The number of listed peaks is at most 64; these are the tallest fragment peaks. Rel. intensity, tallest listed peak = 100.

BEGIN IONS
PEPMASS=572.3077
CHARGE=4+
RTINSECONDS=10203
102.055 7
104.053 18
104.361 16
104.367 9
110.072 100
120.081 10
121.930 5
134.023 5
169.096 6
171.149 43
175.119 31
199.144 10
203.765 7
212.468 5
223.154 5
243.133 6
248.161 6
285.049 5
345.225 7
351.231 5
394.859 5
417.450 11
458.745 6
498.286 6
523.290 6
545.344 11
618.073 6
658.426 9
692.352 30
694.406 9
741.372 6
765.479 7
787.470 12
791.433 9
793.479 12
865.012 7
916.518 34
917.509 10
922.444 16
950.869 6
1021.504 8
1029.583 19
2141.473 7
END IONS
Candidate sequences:
* VVADDRYTSIHIEELTVVAR 0.90
Theoretical neutral mass: 2285.2016 Da
Precursor mass error: +0.1 ppm
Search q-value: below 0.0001
Neutral mass: 2285.202 Da
Residues the ladder does not order: A3-H11, T16-V17, V18-A19
Assignments: 175.119 y1; 345.225 y3; 545.344 y5; 658.426 y6; 787.470 y7; 916.518 y8; 1029.583 y9; 199.144 b2; 741.372 b13-H2O++; 171.149 a2; 243.133 IE internal; 102.055 immonium E; 110.072 immonium H

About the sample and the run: The sample was obtained from Bordetella bronchiseptica. Sample conditions: material: cells; medium: Stainer-Scholte medium. Peptides were generated by digestion with trypsin. Tandem mass spectra were obtained on Q Exactive.